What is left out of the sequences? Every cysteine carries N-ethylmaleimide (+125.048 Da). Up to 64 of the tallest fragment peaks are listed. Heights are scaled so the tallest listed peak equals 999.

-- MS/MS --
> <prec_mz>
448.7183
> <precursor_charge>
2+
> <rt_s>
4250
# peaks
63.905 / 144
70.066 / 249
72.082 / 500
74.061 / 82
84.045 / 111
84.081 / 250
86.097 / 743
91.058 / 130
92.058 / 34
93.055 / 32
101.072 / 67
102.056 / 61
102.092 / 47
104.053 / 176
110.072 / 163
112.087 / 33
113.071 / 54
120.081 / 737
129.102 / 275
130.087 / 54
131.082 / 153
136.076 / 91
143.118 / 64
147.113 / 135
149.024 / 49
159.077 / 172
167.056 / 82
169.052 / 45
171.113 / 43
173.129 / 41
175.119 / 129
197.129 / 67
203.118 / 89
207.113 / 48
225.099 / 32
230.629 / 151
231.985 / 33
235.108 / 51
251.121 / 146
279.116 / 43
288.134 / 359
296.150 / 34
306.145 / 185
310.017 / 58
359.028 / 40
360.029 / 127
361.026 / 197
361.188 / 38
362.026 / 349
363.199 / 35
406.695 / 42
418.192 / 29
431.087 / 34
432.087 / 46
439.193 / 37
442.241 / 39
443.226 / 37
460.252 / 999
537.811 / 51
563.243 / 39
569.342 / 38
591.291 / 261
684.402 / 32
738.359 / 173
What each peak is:
- 175.12: y1
- 363.20: y3
- 460.25: y4
- 230.63: y4^2+
- 591.29: y5
- 296.15: y5^2+
- 738.36: y6
- 159.08: b2
- 306.15: b3
- 442.24: y4-18
- 443.23: y4-17
- 288.13: b3-18
- 131.08: a2
- 207.11: int. SF-28
- 235.11: int. SF
- 251.12: int. FM-28
- 279.12: int. FM
- 70.07: Imm-P
- 74.06: Imm-T
- 104.05: Imm-M
- 112.09: Imm-R-17
- 120.08: Imm-F
Sequence: ASFMPTSR (high, 98%)
Calculated mass: 895.4222 Da | Explained intensity: 48% | Bonds covered: 5 of 7 | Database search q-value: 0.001 | Protein's organism: Drosophila melanogaster | Order taken from the database: A1-S2, T6-S7

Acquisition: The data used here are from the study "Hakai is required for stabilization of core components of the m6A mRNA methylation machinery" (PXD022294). The biological material was derived from Drosophila melanogaster. Sample details: strain: S2R+; material: cells; genotype: control knockdown (lacZ dsRNA). Digestion: trypsin. For these measurements the instrument was Q Exactive Plus and fragmentation was done by HCD.